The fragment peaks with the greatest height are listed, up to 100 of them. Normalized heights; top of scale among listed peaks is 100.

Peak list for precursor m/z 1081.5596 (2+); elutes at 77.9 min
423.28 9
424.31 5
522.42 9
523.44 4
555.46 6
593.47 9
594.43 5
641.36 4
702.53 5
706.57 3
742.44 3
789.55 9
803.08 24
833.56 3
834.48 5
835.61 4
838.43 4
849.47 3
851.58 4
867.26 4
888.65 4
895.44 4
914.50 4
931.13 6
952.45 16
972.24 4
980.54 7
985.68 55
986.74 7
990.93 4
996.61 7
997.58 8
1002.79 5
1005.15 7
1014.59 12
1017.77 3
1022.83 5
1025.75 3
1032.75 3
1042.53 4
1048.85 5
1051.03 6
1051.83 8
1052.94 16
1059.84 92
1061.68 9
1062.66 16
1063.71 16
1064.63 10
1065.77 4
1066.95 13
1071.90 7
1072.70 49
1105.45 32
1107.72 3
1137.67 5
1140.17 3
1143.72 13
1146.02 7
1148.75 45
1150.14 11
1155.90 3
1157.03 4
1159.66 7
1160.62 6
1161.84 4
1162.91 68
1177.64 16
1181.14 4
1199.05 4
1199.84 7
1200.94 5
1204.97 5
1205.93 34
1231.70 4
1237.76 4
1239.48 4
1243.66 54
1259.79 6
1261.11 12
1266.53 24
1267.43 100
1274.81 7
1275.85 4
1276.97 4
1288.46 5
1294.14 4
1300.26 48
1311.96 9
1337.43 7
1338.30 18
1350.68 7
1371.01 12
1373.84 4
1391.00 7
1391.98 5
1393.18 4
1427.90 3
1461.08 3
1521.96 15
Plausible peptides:
1. FYSENPLYYPVSFPGILR (0.90)
Mass error: +7.5 ppm; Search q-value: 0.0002; Residues whose order the peaks leave open: F1-N5, P6-L7, P14-R18
Fragment matches: y5 555.46, b5 641.36, y6 702.53, y7 789.55, b7-18 833.56, b7-17 834.48, b7 851.58, y8 888.65, y9 985.68, y9 13C 986.74, b8-18 996.61, b8-17 997.58, b8 1014.59, precursor-18^2+ 1072.70, y10 1148.75, b9-18 1159.66, b9 1177.64, b10 1274.81, b10 13C 1275.85, y11 1311.96, b11 1373.84, y13 1521.96

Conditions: Sample: Acidithiobacillus caldus. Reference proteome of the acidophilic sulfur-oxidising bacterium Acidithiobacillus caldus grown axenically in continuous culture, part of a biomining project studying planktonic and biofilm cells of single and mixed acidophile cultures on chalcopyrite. Conditions of this sample: strain: DSM 8584; genome: GCF_000175575.2; setting: axenic continuous culture, 38 °C; medium: Mackintosh basal salt medium with 5 mM potassium tetrathionate, pH 2.0. The sample was digested using trypsin. Instrument used: LTQ Orbitrap Elite. Fragmentation used: CID. Fragments were measured at unit resolution, so match them within 0.5 m/z.